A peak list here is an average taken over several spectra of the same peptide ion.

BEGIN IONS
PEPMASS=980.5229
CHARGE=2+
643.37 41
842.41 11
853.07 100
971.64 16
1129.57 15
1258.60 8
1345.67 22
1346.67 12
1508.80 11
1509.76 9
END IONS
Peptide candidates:
1) VGVPVYSEGTEAKPSQIAK | 90%
Modified residues: none
Chemical formula: C87H142N22O29
Theoretical neutral mass: 1959.0313 Da
Share of listed intensity explained: 94%
Backbone bonds with an ion: 7 of 18
Order not shown by the fragments: V1-V3, P4-V5, G9-E11, A12-K13, P14-K19
Assignments:
643.37  y6
842.41  y8
853.07  y16^2
1129.57  y11
1258.60  y12
1345.67  y13
1346.67  y13 iso1
1508.80  y14
1509.76  y14 iso1

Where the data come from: Organism of origin: Zea mays. Fragmented using HCD. Expect fragment mass errors of up to 0.5 m/z.